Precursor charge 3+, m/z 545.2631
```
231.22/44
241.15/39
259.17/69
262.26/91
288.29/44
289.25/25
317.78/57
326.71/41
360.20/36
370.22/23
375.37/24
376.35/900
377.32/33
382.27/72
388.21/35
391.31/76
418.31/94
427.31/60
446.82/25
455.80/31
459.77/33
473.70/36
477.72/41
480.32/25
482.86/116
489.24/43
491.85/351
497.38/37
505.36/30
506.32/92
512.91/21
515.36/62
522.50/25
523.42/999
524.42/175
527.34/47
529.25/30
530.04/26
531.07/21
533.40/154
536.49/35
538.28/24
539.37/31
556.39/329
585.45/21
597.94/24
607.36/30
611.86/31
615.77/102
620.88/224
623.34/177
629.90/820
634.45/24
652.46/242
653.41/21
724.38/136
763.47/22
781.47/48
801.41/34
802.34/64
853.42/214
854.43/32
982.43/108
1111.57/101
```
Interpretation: RDM(ox)GFTEEEFK(tmt)
Reliability: firm
Modified residues: oxidation on M3 and a TMT 6/10/11-plex tag on K11 | Error: +1.1 ppm | Explained intensity: 78% | Protein: Adenosine deaminase (ADA, P00813) | Position in protein: 313-323 | Protein's organism: Homo sapiens | Precursor neutral mass: 1632.767 Da | Stretches of unproven order: R1-F5
Ion assignments:
376.35 y1+
523.42 y2+
262.26 y2++
652.46 y3+
326.71 y3++
781.47 y4+
455.80 y5++
506.32 y6++
623.34 b5+
724.38 b6+
853.42 b7+
427.31 b7++
982.43 b8+
491.85 b8++
1111.57 b9+
556.39 b9++
629.90 b10++
505.36 y2-H2O+
634.45 y3-H2O+
763.47 y4-H2O+
418.31 b7-H2O++
482.86 b8-H2O++
620.88 b10-H2O++
377.32 y1+ iso1
524.42 y2+ iso1
653.41 y3+ iso1
854.43 b7+ iso1

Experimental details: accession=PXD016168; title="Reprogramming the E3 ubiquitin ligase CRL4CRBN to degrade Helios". Organism: Homo sapiens. Protease used: trypsin. MS2 spectra: CID, acquired on Orbitrap Fusion Lumos. The fragment scans are low resolution (about ±0.5 m/z).